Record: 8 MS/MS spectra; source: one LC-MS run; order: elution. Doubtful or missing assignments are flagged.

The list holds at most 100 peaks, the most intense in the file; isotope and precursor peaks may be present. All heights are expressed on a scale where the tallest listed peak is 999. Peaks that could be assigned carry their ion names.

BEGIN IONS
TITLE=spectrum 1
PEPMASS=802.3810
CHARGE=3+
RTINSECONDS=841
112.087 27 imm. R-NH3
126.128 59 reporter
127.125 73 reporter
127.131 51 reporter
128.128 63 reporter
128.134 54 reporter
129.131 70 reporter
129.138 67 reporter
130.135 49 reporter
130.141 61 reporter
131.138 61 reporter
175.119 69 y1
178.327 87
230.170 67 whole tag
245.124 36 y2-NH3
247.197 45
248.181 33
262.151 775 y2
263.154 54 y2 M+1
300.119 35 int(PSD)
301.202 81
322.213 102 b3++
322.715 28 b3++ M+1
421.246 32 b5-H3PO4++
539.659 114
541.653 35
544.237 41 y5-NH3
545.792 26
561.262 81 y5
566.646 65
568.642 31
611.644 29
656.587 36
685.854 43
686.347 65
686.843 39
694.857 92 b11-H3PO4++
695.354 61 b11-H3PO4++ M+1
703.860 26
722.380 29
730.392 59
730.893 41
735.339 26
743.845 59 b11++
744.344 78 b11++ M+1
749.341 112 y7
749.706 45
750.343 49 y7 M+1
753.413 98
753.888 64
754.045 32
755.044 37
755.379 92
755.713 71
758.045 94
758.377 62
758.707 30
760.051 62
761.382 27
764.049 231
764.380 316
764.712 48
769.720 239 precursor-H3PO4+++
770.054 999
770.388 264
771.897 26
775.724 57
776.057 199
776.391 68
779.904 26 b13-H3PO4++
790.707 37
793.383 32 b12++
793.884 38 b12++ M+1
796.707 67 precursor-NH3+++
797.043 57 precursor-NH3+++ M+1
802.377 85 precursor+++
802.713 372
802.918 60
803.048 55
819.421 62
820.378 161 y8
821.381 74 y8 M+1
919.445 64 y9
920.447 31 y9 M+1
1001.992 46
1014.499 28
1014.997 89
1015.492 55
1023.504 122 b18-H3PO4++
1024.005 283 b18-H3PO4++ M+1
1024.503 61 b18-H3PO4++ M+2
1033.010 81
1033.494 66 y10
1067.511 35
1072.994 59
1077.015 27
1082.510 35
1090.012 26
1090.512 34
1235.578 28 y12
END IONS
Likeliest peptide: (+229.16)-TRRQ(+0.98)S(+79.97)SGSTTNVASTPSDSR - 90%
Mods: a TMT 6/10/11-plex tag on the N-terminus, deamidation on Q4 and phosphorylation on S5
Monoisotopic mass: 2404.1183 Da
Taxon: Mus musculus
Precursor neutral mass: 2404.121 Da

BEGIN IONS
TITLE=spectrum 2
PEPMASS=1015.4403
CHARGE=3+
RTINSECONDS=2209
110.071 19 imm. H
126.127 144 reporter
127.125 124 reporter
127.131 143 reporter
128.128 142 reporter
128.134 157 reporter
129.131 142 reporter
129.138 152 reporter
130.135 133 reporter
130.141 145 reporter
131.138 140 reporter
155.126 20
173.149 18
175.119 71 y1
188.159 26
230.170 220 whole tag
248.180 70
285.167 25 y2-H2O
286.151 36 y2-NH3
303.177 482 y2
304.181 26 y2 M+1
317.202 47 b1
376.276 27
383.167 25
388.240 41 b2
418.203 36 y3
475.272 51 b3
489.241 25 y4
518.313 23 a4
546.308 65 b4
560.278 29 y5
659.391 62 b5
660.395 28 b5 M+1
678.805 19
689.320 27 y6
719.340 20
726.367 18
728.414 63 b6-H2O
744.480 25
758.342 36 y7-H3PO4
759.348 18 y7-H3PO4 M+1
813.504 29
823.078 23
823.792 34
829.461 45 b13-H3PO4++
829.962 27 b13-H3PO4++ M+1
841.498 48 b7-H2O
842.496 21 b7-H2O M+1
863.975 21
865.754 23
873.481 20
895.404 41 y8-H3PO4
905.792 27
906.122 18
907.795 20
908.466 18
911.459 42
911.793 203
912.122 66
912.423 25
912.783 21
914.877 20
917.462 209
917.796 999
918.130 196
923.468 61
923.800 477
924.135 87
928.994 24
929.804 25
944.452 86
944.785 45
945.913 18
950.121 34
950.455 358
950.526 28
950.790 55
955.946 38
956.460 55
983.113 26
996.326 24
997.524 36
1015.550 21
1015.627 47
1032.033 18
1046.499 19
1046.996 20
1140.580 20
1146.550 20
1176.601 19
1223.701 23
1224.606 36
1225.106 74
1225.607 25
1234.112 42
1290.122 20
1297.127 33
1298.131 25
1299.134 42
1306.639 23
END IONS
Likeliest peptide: (+229.16)-SASALSIS(+79.97)GGEEK(+229.16)S(+79.97)EHS(+79.97)EAADQR - 65% or (+229.16)-SASALS(+79.97)ISGGEEK(+229.16)S(+79.97)EHS(+79.97)EAADQR - 20% or something unlisted - 15%
Positional isomers that this scan does not fully resolve.
Precursor neutral mass: 3043.299 Da

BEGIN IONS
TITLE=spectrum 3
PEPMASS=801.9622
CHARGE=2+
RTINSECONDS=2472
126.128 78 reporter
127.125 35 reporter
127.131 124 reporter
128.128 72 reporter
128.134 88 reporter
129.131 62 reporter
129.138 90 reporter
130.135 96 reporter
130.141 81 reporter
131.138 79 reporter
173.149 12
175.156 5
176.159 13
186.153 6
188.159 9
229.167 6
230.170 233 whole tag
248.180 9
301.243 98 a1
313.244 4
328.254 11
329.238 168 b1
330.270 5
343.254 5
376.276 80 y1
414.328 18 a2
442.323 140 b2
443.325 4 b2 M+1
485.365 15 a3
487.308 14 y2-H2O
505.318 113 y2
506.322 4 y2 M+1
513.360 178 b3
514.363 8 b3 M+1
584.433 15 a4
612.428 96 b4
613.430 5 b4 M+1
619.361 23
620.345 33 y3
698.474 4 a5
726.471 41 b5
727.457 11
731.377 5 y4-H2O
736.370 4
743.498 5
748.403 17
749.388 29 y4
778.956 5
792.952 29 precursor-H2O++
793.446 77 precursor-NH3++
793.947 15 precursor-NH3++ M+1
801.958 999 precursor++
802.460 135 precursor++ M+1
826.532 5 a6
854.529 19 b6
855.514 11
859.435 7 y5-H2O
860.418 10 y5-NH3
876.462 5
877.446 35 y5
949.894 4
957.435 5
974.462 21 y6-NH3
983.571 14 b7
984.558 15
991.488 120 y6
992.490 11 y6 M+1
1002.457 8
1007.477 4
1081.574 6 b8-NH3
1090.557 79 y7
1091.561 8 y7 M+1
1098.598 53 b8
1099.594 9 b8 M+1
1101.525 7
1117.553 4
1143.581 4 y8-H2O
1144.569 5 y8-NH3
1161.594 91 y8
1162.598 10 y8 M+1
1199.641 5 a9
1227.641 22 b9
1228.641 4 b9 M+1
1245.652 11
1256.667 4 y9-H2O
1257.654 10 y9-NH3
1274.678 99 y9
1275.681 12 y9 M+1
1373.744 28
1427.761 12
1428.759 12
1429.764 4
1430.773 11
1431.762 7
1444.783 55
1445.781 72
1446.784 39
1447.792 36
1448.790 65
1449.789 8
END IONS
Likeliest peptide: (+229.16)-VLAVNQEN(+0.98)EK(+229.16) - 98%
Mods: a TMT 6/10/11-plex tag on the N-terminus, deamidation on N8 and a TMT 6/10/11-plex tag on K10
Monoisotopic mass: 1601.9030 Da
Taxon: Mus musculus
Precursor neutral mass: 1601.910 Da

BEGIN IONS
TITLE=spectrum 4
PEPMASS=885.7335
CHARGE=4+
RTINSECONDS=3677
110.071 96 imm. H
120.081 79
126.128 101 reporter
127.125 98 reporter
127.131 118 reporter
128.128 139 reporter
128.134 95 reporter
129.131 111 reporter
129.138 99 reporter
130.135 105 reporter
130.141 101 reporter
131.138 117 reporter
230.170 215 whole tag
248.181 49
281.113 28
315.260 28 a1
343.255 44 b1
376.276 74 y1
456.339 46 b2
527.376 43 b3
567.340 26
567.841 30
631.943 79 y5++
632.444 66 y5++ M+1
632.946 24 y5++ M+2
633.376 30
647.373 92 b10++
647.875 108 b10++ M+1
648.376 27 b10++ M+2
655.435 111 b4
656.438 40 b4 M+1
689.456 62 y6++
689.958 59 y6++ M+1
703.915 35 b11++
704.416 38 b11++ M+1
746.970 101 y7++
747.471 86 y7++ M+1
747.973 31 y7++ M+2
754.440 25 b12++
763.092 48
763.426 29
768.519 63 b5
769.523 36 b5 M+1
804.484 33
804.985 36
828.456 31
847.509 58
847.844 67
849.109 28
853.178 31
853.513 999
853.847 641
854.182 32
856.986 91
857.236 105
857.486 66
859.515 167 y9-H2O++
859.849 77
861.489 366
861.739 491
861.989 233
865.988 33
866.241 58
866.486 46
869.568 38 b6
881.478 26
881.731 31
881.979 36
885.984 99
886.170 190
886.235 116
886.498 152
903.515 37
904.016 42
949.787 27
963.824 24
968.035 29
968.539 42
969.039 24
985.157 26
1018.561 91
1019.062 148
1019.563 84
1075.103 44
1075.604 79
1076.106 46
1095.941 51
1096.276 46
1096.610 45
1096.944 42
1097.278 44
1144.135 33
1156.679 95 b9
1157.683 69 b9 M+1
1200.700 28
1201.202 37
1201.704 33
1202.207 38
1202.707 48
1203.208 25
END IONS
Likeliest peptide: (+229.16)-ILAQITGTEHLTES(+79.97)ENDN(+0.98)TK(+229.16)K(+229.16)AK(+229.16) as its M+1 isotope - 85% or something unlisted - 15%
Mods: a TMT 6/10/11-plex tag on the N-terminus, phosphorylation on S14, deamidation on N18, a TMT 6/10/11-plex tag on K20, a TMT 6/10/11-plex tag on K21 and a TMT 6/10/11-plex tag on K23
Monoisotopic mass: 3537.9103 Da
Precursor neutral mass: 3538.905 Da (M+1 peak)

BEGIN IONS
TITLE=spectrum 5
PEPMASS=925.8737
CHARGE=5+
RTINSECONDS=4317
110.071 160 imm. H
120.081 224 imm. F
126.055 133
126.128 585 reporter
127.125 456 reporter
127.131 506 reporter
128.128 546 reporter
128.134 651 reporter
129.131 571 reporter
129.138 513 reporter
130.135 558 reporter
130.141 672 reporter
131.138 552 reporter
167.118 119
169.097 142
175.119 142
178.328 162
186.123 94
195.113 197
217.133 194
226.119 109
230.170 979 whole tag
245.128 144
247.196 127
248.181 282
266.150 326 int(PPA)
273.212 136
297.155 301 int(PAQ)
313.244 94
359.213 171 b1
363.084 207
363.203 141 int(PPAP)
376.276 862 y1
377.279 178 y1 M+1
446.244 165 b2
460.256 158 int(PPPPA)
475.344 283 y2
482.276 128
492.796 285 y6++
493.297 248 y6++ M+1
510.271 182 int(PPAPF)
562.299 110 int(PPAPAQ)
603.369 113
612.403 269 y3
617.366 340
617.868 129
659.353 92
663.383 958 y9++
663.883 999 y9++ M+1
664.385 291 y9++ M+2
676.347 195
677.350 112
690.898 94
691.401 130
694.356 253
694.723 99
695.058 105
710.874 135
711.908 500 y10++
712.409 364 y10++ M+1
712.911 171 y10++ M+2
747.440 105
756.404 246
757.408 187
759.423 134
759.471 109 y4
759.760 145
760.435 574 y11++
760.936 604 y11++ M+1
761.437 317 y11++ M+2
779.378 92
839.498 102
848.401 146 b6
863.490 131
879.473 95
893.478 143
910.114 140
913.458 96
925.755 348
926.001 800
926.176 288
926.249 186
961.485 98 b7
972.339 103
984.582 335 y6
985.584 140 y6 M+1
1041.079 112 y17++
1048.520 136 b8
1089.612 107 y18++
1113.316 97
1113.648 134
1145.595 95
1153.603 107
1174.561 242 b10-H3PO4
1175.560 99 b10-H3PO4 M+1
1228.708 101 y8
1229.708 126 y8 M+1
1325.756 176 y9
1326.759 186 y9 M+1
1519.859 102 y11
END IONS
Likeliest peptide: (+229.16)-ESPGTM(+15.99)LSGS(+79.97)PGQTPPAPFPSPPPPAPAQPPPPFPQFHVK(+229.16) as its M+2 isotope - 75% or (+229.16)-ESP(+15.99)GTMLSGS(+79.97)PGQTPPAPFPSPPPPAPAQPPPPFPQFHVK(+229.16) as its M+2 isotope - 10% or something unlisted - 15%
Positional isomers that this scan does not fully resolve.
Taxon: Mus musculus
Precursor neutral mass: 4624.332 Da (M+2 peak)

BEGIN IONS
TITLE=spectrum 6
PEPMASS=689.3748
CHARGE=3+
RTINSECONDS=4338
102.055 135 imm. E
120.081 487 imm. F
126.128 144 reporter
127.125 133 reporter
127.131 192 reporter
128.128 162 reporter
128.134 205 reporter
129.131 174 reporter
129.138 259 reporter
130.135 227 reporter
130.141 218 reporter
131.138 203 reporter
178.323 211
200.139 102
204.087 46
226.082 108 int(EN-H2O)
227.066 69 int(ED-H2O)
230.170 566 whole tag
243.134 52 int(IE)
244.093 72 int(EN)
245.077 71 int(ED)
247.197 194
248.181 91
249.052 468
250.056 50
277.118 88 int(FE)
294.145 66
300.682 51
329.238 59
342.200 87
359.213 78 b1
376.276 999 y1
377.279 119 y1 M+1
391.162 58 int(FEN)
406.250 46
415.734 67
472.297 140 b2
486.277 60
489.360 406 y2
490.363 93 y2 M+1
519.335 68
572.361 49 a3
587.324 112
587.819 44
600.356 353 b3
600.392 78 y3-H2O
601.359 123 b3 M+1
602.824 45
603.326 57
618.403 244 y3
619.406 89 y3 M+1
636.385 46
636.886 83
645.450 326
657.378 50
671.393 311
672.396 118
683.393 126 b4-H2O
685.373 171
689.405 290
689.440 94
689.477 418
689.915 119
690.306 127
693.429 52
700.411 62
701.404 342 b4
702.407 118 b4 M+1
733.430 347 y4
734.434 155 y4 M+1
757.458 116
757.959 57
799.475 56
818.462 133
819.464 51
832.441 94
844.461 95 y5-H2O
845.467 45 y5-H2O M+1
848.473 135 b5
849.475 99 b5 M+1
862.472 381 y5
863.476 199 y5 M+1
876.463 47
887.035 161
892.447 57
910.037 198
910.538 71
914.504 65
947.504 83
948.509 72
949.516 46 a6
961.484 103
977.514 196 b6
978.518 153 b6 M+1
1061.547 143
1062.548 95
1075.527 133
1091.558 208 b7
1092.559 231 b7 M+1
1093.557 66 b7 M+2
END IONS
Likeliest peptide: (+229.16)-ELQTFENIEDEIK(+229.16) - 75% or something unlisted - 25%
Precursor neutral mass: 2065.103 Da

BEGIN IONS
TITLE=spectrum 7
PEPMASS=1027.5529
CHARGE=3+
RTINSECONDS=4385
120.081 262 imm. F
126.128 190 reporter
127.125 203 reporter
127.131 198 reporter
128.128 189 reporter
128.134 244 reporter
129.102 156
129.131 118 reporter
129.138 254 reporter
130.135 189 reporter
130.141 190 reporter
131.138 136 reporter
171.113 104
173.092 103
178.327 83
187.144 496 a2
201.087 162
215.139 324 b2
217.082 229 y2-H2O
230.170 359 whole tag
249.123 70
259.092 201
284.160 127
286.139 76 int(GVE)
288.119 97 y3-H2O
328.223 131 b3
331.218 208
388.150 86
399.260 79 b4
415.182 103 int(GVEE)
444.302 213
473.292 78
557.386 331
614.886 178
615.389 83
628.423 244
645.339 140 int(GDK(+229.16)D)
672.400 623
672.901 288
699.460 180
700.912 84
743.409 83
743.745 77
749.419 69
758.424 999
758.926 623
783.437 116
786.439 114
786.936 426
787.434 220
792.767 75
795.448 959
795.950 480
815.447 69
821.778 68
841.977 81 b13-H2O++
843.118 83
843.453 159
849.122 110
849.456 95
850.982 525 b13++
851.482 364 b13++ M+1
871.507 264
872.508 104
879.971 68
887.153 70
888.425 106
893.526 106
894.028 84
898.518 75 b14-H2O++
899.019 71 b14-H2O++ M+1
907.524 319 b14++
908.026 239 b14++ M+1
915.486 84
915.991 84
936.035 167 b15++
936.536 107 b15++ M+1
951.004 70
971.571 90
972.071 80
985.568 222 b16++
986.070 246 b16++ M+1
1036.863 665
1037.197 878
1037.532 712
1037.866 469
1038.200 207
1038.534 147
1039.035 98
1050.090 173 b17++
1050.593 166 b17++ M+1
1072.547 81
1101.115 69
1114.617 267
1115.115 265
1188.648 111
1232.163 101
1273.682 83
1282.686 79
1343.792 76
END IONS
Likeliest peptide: TLLAAGDK(+229.16)DGDGK(+229.16)IGVEEFSTLVAES - 90%
Mods: a TMT 6/10/11-plex tag on K8 and a TMT 6/10/11-plex tag on K13
Monoisotopic mass: 3079.6331 Da
Taxon: Mus musculus
Precursor neutral mass: 3079.637 Da

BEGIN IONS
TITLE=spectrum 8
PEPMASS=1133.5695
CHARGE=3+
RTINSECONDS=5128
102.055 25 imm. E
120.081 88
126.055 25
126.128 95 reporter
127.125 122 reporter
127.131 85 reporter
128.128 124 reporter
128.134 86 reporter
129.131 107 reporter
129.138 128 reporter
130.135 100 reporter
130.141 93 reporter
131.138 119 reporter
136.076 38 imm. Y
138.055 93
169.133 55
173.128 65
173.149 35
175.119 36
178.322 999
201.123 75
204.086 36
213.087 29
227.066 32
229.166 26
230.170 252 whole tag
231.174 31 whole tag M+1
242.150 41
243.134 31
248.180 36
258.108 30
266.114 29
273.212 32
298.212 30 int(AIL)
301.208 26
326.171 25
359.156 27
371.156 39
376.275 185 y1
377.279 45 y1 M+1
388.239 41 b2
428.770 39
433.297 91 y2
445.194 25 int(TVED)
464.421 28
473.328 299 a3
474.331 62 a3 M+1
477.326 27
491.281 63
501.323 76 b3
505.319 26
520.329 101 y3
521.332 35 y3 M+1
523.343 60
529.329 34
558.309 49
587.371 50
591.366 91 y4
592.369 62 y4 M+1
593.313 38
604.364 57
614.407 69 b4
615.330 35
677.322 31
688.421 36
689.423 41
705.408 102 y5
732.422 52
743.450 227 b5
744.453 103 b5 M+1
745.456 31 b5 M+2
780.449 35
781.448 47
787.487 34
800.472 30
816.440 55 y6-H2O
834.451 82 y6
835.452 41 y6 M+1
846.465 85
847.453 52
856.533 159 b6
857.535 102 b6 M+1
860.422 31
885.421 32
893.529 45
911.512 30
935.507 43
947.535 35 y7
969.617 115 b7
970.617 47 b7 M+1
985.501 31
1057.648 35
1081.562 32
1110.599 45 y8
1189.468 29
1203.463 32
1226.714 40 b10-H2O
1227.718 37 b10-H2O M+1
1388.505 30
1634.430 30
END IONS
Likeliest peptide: (+229.16)-SAILEILSSTVEDSGQYNC(+45.99)YIENASGK(+229.16) as its M+3 isotope - 90%
Mods: a TMT 6/10/11-plex tag on the N-terminus, methylthio (MMTS) blocking on C19 and a TMT 6/10/11-plex tag on K27
Monoisotopic mass: 3394.6678 Da
Taxon: Mus musculus
Precursor neutral mass: 3397.687 Da (M+3 peak)

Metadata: Sample: Mus musculus. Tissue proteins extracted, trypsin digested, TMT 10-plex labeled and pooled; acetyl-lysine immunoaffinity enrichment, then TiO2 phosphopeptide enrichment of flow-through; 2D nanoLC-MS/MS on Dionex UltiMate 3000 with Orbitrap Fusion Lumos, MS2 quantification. Experimental condition: strain: C57BL/6J; material: quadriceps muscle; extract: TiO2 phosphopeptide enrichment (acetyl-lysine flow-through); sex: male; mixed groups: young, aged, aged + Corylin, pooled reference. The digesting enzyme was trypsin. Source instrument: Orbitrap Fusion Lumos.